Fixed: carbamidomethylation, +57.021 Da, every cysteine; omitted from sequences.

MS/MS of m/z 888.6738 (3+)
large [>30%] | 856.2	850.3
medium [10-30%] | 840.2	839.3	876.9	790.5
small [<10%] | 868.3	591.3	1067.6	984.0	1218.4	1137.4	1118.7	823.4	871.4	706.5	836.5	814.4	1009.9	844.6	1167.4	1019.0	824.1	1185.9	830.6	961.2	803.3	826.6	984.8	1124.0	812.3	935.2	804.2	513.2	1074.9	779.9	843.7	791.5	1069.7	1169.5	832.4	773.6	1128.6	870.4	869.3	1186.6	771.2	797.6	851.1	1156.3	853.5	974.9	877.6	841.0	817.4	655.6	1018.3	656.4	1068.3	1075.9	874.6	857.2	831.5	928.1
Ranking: {"ASATSLS(+79.97)GS(+79.97)DSETEGKQPCSDDFK": "60%", "ASATS(+79.97)LSGS(+79.97)DSETEGKQPCSDDFK": "10%", "ASATSLS(+79.97)GSDS(+79.97)ETEGKQPCSDDFK": "5%"}
Too few site-determining ions to place the modification firmly.
Annotation, taking the likeliest candidate: 868.3 y7; 591.3 y10(2+) +GKQ; 814.4 y14(2+); 984.0 y17(2+) +GS(+79.97)D; 1067.6 y18(2+) +S(+79.97); 1124.0 y19(2+) +L; 1128.6 b21(2+); 1185.9 b22(2+) +D; 1074.9 y19-H3PO4(2+); 513.2 b6-H2O; 850.3 b17-H3PO4(2+) or y7-H2O; 856.2 precursor-H3PO4(3+); 869.3 y7 iso1

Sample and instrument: The sample material stems from Mus musculus. Sample details: run type: fraction series; material: testis; extract: phosphopeptides, SCX-IMAC enrichment; fraction: 5. Proteins were cut into peptides with trypsin. For these measurements the instrument was LTQ Orbitrap and fragmentation was done by CID. Fragment tolerance: 0.5 m/z.